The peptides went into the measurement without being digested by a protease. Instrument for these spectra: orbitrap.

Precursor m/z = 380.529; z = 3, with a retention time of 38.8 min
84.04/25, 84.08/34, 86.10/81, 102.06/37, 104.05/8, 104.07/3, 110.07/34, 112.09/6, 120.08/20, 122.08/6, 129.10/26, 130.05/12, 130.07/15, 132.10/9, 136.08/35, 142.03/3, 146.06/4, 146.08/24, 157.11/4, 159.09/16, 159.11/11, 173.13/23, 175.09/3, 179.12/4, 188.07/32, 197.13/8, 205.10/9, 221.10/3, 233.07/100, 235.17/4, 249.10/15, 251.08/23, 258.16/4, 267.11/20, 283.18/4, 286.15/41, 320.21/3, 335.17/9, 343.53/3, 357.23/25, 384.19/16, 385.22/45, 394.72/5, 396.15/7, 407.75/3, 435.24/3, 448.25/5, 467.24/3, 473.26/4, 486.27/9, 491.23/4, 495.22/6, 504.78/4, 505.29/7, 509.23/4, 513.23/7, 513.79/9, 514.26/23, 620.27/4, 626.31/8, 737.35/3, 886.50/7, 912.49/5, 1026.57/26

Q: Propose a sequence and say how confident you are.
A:
#1 REVELEHEV, 99%

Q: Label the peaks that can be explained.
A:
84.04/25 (immonium E-H2O), 84.08/34 (unassigned), 86.10/81 (immonium L/I), 102.06/37 (immonium E), 104.05/8 (unassigned), 104.07/3 (unassigned), 110.07/34 (immonium H), 112.09/6 (immonium R-NH3), 120.08/20 (unassigned), 122.08/6 (unassigned), 129.10/26 (unassigned), 130.05/12 (unassigned), 130.07/15 (unassigned), 132.10/9 (unassigned), 136.08/35 (unassigned), 142.03/3 (unassigned), 146.06/4 (unassigned), 146.08/24 (unassigned), 157.11/4 (unassigned), 159.09/16 (unassigned), 159.11/11 (unassigned), 173.13/23 (unassigned), 175.09/3 (unassigned), 179.12/4 (unassigned), 188.07/32 (unassigned), 197.13/8 (unassigned), 205.10/9 (unassigned), 221.10/3 (unassigned), 233.07/100 (unassigned), 235.17/4 (unassigned), 249.10/15 (unassigned), 251.08/23 (unassigned), 258.16/4 (a2), 267.11/20 (unassigned), 283.18/4 (unassigned), 286.15/41 (b2), 320.21/3 (unassigned), 335.17/9 (unassigned), 343.53/3 (unassigned), 357.23/25 (a3), 384.19/16 (y3), 385.22/45 (b3), 394.72/5 (unassigned), 396.15/7 (internal-EHE), 407.75/3 (unassigned), 435.24/3 (unassigned), 448.25/5 (unassigned), 467.24/3 (unassigned), 473.26/4 (unassigned), 486.27/9 (a4), 491.23/4 (unassigned), 495.22/6 (y4-H2O), 504.78/4 (unassigned), 505.29/7 (unassigned), 509.23/4 (internal-ELEH), 513.23/7 (y4), 513.79/9 (unassigned), 514.26/23 (b4), 620.27/4 (unassigned), 626.31/8 (y5), 737.35/3 (y6-H2O), 886.50/7 (unassigned), 912.49/5 (unassigned), 1026.57/26 (unassigned)

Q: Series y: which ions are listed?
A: y3, y4 and y5.

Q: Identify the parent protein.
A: Rab11 family-interacting protein 4 (RAB11FIP4, Q86YS3), residues 538 to 546.

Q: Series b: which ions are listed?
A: b2, b3 and b4.

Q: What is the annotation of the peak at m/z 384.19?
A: The peak at m/z 384.19 comes from y3, that is, the last 3 residues (HEV), charge 1+.